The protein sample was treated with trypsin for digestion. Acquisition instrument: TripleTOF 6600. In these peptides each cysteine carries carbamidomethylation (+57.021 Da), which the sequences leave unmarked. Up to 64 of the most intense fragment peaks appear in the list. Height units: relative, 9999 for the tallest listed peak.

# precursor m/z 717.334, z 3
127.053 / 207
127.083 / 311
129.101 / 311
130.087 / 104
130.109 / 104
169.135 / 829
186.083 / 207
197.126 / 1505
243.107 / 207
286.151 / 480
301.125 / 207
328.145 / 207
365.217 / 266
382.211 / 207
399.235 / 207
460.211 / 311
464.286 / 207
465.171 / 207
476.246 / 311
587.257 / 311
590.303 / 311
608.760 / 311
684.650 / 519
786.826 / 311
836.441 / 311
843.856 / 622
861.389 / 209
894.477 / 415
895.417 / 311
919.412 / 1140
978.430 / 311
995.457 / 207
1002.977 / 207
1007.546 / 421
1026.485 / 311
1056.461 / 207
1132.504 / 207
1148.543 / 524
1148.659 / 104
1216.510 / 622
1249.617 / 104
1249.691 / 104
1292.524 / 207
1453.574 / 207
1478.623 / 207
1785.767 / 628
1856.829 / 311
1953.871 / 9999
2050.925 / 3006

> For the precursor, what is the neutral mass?
The expression (m/z − 1.00728) × 3 evaluates to 2148.980 Da.

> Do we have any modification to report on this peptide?
The answer is no.

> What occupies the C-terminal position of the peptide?
Lysine (K)

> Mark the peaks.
[(476.246, "y4"), (919.412, "y7"), (460.211, "y7++"), (1056.461, "y8"), (1216.510, "y9"), (608.760, "y9++"), (786.826, "y12++"), (843.856, "y13++"), (1785.767, "y14"), (1856.829, "y15"), (1953.871, "y16"), (2050.925, "y17"), (197.126, "b2"), (365.217, "b4"), (464.286, "b5"), (129.101, "y1-H2O"), (130.087, "y1-NH3"), (169.135, "a2"), (243.107, "int(NQ)"), (382.211, "int(PAVN)")]

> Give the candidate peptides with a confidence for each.
VPPAVNQVECHPCWNQSK [99%]

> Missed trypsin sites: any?
No.

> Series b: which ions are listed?
b2, b4 and b5.

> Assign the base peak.
The signal at m/z 1953.871 is annotated y16: the last 16 residues (PAVNQVECHPCWNQSK), charge 1+.